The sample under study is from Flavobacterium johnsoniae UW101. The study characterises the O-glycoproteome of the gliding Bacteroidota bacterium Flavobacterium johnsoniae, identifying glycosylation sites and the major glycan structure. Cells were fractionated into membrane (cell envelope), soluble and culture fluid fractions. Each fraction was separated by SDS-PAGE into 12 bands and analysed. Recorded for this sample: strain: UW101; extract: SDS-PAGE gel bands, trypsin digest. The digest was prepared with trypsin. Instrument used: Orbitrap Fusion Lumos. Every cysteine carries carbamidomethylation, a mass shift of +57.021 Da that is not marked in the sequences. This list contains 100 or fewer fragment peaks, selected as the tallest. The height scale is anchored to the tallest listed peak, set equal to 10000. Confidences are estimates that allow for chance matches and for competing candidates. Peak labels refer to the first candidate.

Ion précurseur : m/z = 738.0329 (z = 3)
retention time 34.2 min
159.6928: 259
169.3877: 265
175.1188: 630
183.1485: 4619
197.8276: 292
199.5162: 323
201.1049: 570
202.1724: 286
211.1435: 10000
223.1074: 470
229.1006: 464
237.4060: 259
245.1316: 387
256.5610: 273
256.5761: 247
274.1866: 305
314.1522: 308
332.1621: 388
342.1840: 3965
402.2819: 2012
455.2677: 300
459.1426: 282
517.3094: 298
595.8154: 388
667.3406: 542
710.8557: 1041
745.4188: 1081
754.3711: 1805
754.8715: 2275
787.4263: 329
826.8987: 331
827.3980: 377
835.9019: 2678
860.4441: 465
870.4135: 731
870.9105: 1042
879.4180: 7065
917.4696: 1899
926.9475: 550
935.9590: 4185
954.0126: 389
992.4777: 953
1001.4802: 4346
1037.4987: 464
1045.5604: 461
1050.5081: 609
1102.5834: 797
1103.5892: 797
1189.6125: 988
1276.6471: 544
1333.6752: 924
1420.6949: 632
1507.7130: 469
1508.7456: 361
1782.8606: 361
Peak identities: 175.1188 is y1 +R, 274.1866 is y2 +V, 402.2819 is y3 +K, 517.3094 is y4 +D, 745.4188 is y6 +EV, 860.4441 is y7 +D, 917.4696 is y8 +G, 1045.5604 is y9 +K, 1102.5834 is y10 +G, 1189.6125 is y11 +S, 1276.6471 is y12 +S, 1333.6752 is y13 +G, 667.3406 is y13²⁺, 1420.6949 is y14 +S, 710.8557 is y14²⁺, 754.3711 is y15²⁺ +S, 835.9019 is y16²⁺ +Y, 935.9590 is y18²⁺ +LS, 1001.4802 is y19²⁺ +M, 211.1435 is b2 +(+26)-IA, 342.1840 is b3 +M, 455.2677 is b4 +L, 826.8987 is y16-H2O²⁺, 870.4135 is y17-H2O²⁺, 870.9105 is y17-NH3²⁺, 926.9475 is y18-H2O²⁺, 992.4777 is y19-H2O²⁺, 183.1485 is a2, 245.1316 is internal-ML, 314.1522 is internal-MLS-H2O, 332.1621 is internal-MLS, 754.8715 is y15²⁺ 13C, 827.3980 is y16-H2O²⁺ 13C, 1103.5892 is y10 13C
Best hit: (+26)-IAMLSYSSGSSGKGDEVDKVR (good, 85%)
Modifications: an acetaldehyde adduct on the N-terminus
Calculated mass: 2211.0841 Da
Mass error: -3.3 ppm
Bond coverage: 18 of 20
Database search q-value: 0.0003
From protein: Phosphate acetyltransferase (Fjoh_3529, A5FE25)
Species: Flavobacterium johnsoniae
Order taken from the database: I1-A2, E16-V17